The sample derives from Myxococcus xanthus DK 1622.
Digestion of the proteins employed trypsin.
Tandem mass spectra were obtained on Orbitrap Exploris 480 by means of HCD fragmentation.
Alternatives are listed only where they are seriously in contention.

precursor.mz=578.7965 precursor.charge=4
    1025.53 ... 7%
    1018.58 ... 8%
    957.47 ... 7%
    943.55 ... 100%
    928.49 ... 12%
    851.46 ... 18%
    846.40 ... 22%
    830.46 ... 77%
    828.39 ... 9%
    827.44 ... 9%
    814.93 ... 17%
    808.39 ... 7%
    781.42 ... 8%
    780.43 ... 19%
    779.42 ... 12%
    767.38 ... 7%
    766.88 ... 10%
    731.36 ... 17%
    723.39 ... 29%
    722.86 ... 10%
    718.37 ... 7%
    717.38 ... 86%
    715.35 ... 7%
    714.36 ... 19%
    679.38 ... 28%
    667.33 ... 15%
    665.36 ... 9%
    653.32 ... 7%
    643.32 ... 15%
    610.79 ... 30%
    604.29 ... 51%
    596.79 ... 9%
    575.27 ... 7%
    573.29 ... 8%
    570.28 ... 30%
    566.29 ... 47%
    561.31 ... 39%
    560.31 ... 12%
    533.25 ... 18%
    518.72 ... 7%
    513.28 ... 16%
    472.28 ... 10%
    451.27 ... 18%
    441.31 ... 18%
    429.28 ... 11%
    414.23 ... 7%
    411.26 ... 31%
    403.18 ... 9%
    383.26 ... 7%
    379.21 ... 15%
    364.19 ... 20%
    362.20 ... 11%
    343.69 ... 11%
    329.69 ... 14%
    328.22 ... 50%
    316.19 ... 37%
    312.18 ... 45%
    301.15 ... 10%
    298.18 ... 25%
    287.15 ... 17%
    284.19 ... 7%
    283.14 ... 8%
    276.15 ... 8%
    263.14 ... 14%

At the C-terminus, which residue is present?
Arginine (R).

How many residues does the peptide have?
Its length is 21 residues.

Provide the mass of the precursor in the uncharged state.
Applying (m/z − 1.00728) × 4 yields 2311.157 Da.

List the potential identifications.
{"LAVVMGHSHC[Carbamidomethyl]GAIQATLDYLR": 0.99}

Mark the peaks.
b3 at 284.19, b4 at 383.26, y3 at 451.27, y4 at 566.29, b11^2 at 575.27, b12^2 at 610.79, b13^2 at 667.33, y5 at 679.38, b14^2 at 731.36, b15^2 at 766.88, y6 at 780.43, b16-H2O^2 at 808.39, y7 at 851.46
Likely also present: TLLLLASDSPK (2+, m/z 579.34): b3 at 328.22, b4 at 441.31, y5 at 533.25, y6 at 604.29, y7 at 717.38, y8 at 830.46, y9 at 943.55